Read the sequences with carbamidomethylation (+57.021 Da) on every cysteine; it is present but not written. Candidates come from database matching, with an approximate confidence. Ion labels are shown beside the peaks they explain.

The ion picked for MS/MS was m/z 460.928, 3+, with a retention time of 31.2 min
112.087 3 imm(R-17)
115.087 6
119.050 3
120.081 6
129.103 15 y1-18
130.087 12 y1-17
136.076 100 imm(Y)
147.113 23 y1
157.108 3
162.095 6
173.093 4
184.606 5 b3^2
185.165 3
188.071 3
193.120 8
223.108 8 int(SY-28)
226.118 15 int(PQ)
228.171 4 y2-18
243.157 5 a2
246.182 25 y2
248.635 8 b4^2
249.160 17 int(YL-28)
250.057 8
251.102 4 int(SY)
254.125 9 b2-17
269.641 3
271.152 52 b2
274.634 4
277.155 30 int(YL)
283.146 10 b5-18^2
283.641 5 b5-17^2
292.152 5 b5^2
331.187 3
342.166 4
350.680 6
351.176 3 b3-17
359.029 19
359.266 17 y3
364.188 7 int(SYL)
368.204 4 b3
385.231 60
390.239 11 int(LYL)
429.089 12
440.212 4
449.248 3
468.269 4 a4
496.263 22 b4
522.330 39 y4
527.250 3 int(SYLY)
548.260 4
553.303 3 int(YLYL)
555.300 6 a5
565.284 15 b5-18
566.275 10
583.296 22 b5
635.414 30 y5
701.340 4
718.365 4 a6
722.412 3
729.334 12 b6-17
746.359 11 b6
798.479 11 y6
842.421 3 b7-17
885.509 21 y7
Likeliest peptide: RNPQSYLYLVK
How sure: near certain
Other candidates: none in contention
Mods: none
Monoisotopic mass: 1379.7561 Da
Share of listed intensity explained: 76%
Bond coverage: 9 of 10
From protein: Unconventional myosin-Ic (MYO1C, O00159)
Position in protein: 259-269
Protein's organism: Homo sapiens

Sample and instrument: Sampled organism(s): Homo sapiens. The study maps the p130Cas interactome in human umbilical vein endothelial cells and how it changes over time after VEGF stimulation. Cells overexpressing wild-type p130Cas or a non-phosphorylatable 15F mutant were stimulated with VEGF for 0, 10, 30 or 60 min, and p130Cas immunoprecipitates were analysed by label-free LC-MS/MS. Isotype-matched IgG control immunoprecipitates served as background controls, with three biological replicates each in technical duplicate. Recorded for this sample: strain: HUVEC; material: endothelial cell lysate immunoprecipitate; treatment: VEGF; time: 60 min; extract: control IP (mouse IgG); method: nanoLC-MS/MS Q Exactive, label-free DDA. Fragmented using HCD.